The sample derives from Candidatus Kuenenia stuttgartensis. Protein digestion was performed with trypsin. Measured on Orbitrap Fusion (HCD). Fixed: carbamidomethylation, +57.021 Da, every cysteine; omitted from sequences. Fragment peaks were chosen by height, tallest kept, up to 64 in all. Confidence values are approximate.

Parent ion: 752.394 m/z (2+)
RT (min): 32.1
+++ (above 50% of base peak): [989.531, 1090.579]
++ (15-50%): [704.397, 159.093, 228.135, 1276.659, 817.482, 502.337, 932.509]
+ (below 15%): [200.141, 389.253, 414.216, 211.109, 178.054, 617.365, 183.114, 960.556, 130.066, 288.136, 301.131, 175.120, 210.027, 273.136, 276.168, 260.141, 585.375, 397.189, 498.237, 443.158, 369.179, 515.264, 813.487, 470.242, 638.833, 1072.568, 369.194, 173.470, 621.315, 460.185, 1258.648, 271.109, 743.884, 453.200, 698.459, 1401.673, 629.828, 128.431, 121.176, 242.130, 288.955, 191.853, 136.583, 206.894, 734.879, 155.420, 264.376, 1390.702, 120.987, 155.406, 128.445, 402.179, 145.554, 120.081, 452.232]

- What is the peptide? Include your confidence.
  1) LNWTGDISDILTR (prob. 0.99)

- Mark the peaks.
  159.093 immonium W; 175.120 y1; 200.141 a2; 211.109 b2-NH3; 228.135 b2; 260.141 internal WT-CO; 273.136 internal NW-CO; 276.168 y2; 288.136 internal WT; 301.131 internal NW; 389.253 y3; 397.189 b3-NH3; 402.179 internal NWT; 414.216 b3; 460.185 internal WTGD; 498.237 b4-NH3; 502.337 y4; 515.264 b4; 617.365 y5; 629.828 y11-H2O 2+; 638.833 y11 2+; 704.397 y6; 743.884 precursor-NH3 2+; 817.482 y7; 932.509 y8; 989.531 y9; 1072.568 y10-H2O; 1090.579 y10; 1258.648 y11-H2O; 1276.659 y11; 1390.702 y12

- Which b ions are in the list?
  b2, b3 and b4.

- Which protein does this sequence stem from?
  Protein HflC (KSMBR1_2413, Q1PW92, Kuenenia stuttgartiensis), residues 67 to 79; the same sequence is also encoded elsewhere (other genes: 1).

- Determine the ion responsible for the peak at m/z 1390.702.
  The signal at m/z 1390.702 corresponds to y12, namely the last 12 residues (NWTGDISDILTR), charge 1+.